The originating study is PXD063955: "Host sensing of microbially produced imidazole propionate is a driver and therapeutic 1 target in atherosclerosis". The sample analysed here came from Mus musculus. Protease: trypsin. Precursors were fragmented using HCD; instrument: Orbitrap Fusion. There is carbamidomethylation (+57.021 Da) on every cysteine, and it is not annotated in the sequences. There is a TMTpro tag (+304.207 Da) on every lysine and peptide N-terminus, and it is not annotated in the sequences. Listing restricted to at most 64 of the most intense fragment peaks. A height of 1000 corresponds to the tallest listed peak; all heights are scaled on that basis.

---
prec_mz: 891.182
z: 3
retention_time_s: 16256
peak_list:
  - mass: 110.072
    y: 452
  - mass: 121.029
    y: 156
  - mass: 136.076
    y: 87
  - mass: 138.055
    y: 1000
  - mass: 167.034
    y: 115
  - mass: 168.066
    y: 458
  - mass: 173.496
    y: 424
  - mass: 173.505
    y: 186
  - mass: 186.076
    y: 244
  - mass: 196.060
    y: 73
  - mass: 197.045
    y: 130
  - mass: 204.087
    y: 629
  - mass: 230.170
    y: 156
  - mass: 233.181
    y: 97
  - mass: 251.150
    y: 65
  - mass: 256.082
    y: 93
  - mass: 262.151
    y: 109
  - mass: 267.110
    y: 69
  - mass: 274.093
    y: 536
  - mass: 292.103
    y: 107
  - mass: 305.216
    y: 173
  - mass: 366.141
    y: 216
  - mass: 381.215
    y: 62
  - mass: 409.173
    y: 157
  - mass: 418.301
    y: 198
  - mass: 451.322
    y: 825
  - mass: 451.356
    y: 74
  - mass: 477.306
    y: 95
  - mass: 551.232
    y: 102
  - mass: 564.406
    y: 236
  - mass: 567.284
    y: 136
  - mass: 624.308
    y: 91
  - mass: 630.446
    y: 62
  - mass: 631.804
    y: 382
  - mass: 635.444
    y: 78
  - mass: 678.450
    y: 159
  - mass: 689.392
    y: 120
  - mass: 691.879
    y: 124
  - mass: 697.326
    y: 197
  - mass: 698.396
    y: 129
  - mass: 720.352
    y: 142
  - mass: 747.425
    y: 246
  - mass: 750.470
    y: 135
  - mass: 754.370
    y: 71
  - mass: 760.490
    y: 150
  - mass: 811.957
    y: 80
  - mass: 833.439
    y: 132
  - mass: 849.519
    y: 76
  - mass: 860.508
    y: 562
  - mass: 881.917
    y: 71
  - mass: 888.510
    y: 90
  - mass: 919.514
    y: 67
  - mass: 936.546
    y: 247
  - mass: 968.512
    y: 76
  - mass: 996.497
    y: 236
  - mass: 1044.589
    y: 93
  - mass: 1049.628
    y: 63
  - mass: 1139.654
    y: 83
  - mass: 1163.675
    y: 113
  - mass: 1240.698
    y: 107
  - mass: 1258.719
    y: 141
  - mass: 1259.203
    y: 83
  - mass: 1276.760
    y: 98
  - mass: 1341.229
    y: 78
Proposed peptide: LAEELPSLTHLNLSGNNLK 0.99
Mods: only the fixed ones | Molecular formula: C106[13C]14H201N27[15N]4O36 | Theoretical neutral mass: 2670.5202 Da | Explained intensity: 34% | Bonds covered: 13 of 18 | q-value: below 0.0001 | Organism: Mus musculus | Residues the ladder does not order: A2-E4, P6-S7, L8-T9, G15-N16
Fragment annotation: [(110.07, "imm H"), (305.22, "intact tag"), (418.30, "b1"), (451.32, "y1"), (564.41, "y2"), (678.45, "y3"), (689.39, "b10-H2O++"), (698.40, "b10++"), (747.43, "b4"), (811.96, "b12++"), (849.52, "y5"), (860.51, "b5"), (919.51, "y6-NH3"), (936.55, "y6"), (1044.59, "b7"), (1049.63, "y7"), (1163.68, "y8"), (1258.72, "b9"), (1276.76, "y9")]